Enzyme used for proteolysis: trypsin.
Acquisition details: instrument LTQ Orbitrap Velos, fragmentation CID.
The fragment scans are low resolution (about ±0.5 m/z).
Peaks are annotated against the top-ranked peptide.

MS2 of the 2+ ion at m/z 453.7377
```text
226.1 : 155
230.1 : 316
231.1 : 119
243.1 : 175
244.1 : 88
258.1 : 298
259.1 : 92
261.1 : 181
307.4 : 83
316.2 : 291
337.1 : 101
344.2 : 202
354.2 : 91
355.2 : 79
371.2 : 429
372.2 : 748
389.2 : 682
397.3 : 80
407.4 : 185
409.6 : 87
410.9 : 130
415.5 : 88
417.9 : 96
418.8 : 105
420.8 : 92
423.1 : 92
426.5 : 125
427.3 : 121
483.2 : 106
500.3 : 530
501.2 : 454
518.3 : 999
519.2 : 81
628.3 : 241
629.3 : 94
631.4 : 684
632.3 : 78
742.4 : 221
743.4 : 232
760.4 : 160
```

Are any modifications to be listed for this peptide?
No, there is none to report.

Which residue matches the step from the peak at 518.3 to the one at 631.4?
Spacing 113.1 -> leucine or isoleucine (L/I), residue mass 113.1.

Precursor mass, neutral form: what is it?
905.461 Da, calculated as (m/z − 1.00728) × 2.

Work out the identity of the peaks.
y2 +NK (261.1), y4 +EQ (518.3), y5 +L (631.4), y5^2 (316.2), b6 (760.4), y2-H2O (243.1), b2-H2O (258.1), b4-H2O (500.3), b5-H2O (628.3), b6-H2O (742.4), b6-NH3 (743.4), y3-H2O or b3-H2O (371.2), b3-NH3 or y3-NH3 (372.2), y3 or b3 (389.2), y4 M+1 (519.2), y5 M+1 (632.3)

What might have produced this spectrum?
QFLEQNK
Est. probability: 0.99

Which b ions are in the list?
b6.

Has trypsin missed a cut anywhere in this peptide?
Zero missed sites.

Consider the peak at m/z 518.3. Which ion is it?
The peak at m/z 518.3 is y4: the last 4 residues (EQNK), charge 1+.

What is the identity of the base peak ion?
The identity of the m/z 518.3 peak is y4: the last 4 residues (EQNK), charge 1+.